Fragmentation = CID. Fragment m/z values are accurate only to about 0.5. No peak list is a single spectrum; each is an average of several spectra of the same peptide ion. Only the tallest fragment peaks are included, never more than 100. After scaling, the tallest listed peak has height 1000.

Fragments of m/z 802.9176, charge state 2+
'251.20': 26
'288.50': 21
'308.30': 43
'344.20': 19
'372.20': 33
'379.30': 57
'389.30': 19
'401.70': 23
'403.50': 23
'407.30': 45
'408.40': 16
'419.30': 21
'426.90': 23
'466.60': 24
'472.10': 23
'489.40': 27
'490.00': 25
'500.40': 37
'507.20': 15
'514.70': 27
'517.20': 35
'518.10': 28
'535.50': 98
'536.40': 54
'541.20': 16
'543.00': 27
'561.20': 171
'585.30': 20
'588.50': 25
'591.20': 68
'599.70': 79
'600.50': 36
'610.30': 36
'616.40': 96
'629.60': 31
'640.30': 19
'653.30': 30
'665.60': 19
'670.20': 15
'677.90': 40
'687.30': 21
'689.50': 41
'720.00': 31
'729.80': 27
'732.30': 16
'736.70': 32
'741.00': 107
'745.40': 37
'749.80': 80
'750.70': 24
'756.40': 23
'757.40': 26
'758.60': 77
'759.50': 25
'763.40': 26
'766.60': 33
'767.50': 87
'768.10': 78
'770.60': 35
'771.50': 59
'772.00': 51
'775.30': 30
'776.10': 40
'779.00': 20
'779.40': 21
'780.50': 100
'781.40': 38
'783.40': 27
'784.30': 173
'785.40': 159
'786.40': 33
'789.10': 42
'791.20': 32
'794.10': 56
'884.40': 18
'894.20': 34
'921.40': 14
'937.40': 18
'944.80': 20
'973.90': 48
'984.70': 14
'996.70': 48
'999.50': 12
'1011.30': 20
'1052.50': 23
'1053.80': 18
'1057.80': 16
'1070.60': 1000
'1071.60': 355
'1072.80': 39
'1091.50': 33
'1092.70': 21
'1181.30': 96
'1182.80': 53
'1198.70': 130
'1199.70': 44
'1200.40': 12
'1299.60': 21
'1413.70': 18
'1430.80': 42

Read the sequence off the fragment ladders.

Neutral mass 1603.821 Da (precursor m/z 802.9176, 2+).

The y-ion series, read from the C-terminus, with a start of 19.018 (water plus a proton):
y2 288.50: +269.48 = a gap consistent with L/I + R
y4 514.70: +226.20 = a gap consistent with E + P, or L/I + L/I
y5 629.60: +114.90 = D
y6 758.60: +129.00 = E
y? 1070.60: +312.00 = tentatively R + R
y? 1198.70: +128.10 = K/Q
Going from the last y ion to the whole peptide (MH+): 406.13 = residues left unassigned

From a start of one proton (1.007), the b ions read from the N-terminal end:
b2 251.20: +250.19 = a gap consistent with C + F, or C + M(+15.99), or H + L/I, or S + Y
b3 308.30: +57.10 = G
b4 407.30: +99.00 = V
b5 535.50: +128.20 = K/Q
b? 1091.50: +556.00 = residues left unassigned
b? 1430.80: +339.30 = residues left unassigned
How far from the last b ion to MH+ minus water? 156.02 = R

Joining the ladders at b 1430.80 and y 288.50: 113.46 = L/I

From these steps alone: (250.19 Da)GV(K/Q)(312.00 Da)ED(226.20 Da)LR. Read L as L or I.

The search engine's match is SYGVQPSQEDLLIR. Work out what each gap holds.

SY accounts for the 250.19 gap (calc. 250.095).
PSQ accounts for the 312.00 gap (calc. 312.143).
LL accounts for the 226.20 gap (calc. 226.168).
The peptide's calculated mass is 1603.821 Da.

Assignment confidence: 99%
Matched peaks:
mz,ion
288.50,y2
514.70,y4
629.60,y5
758.60,y6
1070.60,y9
1198.70,y10
251.20,b2
308.30,b3
407.30,b4
535.50,b5
1091.50,b10
1430.80,b13
379.30,a4
408.40,b4 M+1
1071.60,y9 M+1
1092.70,b10 M+1
1199.70,y10 M+1